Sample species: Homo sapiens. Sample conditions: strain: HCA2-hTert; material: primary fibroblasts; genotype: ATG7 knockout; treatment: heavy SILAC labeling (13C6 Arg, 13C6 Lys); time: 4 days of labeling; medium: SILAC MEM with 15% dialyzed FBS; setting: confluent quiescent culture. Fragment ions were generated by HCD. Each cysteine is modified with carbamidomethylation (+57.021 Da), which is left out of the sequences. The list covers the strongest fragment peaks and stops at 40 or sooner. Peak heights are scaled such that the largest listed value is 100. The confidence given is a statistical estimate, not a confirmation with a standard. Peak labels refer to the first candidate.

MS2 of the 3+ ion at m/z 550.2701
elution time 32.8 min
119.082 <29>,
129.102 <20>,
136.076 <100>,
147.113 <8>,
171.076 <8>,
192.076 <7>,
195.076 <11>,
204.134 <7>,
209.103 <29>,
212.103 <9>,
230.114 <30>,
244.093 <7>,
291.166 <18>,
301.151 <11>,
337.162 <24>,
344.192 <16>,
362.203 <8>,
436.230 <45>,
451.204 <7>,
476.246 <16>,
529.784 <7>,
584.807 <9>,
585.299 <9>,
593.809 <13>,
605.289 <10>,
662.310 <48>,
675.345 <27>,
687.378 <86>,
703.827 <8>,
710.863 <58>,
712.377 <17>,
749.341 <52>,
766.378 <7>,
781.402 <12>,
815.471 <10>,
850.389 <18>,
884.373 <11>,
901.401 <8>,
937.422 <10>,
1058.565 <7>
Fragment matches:
ion	m/z
y1	147.11
y2	204.13
y3	291.17
y4	362.20
y5	476.25
y6	605.29
y7	662.31
y8	749.34
y9	850.39
y10	937.42
b2	209.10
b3	337.16
b4	436.23
b6	712.38
y1-H2O	129.10
y4-H2O	344.19
y5-NH3++	230.11
b7-H2O	781.40
int(EN)	244.09
imm(Y)	136.08
Top candidate: AHQVLYSTSGENASGK
Match confidence: high, 99%
Elemental formula: C69H109N21O26
Error: +1.9 ppm
Bonds covered: 13 of 15
Protein match: Myoferlin (MYOF, Q9NZM1)
Residues the ladder does not order: A1-H2, L5-Y6